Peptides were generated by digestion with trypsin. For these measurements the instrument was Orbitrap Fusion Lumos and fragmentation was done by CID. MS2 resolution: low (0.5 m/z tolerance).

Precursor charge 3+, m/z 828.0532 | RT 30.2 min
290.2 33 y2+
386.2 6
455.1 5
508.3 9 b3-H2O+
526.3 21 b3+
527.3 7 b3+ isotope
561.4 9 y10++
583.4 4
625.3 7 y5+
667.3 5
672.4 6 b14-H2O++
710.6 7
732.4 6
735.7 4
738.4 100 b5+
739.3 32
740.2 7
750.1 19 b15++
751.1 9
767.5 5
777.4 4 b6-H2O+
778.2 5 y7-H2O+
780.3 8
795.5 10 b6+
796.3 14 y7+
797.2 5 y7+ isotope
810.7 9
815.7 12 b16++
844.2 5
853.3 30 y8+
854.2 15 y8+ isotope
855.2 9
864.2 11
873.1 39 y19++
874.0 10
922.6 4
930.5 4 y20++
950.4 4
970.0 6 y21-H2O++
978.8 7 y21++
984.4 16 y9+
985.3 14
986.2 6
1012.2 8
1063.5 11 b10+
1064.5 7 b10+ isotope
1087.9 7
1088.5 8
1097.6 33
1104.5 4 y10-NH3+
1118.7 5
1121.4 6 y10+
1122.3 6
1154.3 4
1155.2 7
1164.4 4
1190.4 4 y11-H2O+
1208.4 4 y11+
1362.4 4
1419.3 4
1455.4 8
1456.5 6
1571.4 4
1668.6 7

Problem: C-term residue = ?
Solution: Residue: arginine (R).

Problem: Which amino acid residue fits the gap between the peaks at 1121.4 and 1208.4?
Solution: Subtraction gives 87.0, which matches the residue mass of serine (S) (87.0).

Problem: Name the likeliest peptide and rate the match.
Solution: APK(+229.16)PDGPGGGPGGSHMGGNYGDDR (firm)

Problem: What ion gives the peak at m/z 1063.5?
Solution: The peak at m/z 1063.5 is assigned to b10+, which represents the first 10 residues (APKPDGPGGG), charge 1+.